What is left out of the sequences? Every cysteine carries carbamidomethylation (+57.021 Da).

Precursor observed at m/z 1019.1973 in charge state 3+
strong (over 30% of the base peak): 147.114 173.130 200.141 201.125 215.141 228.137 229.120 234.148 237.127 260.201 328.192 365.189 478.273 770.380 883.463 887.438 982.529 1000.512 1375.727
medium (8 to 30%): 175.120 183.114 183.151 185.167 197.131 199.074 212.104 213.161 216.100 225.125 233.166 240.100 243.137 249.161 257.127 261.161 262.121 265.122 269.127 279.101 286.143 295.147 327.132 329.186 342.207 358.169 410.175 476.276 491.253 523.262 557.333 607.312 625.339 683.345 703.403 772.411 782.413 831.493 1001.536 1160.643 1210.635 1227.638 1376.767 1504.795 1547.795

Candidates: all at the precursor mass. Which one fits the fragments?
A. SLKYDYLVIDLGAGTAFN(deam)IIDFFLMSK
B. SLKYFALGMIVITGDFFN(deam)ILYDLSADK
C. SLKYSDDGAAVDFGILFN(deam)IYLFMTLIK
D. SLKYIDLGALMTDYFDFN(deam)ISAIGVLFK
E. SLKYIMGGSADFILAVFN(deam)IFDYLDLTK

Answer: A, SLKYDYLVIDLGAGTAFN(deam)IIDFFLMSK. Number of matched b and y ions: 16 for A, 2 for B, 4 for C, 2 for D and 3 for E.

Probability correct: 85%
Could also be: SLKYDYLVIDLGAGTAFNIIDFFLMSK selected as M+1 [15%]
Fragment annotation for the first candidate: y1 (147.114), a2 (173.130), b2-H2O (183.114), internal LV-CO (185.167), b2 (201.125), internal LV (213.161), internal ID (229.120), internal FL-CO (233.166), y2 (234.148), internal FL (261.161), internal YD (279.101), internal DLG (286.143), internal FF (295.147), internal VID (328.192), internal IDL (342.207), y3 (365.189), internal DFF (410.175), y4 (478.273), internal DYLV (491.253), internal IDFF (523.262), b5 (607.312), y5 (625.339), b6 (770.380), y6 (772.411), b7 (883.463), y7 (887.438), b8 (982.529), y8 (1000.512), b10 (1210.635), y11 (1375.727), y13 (1547.795)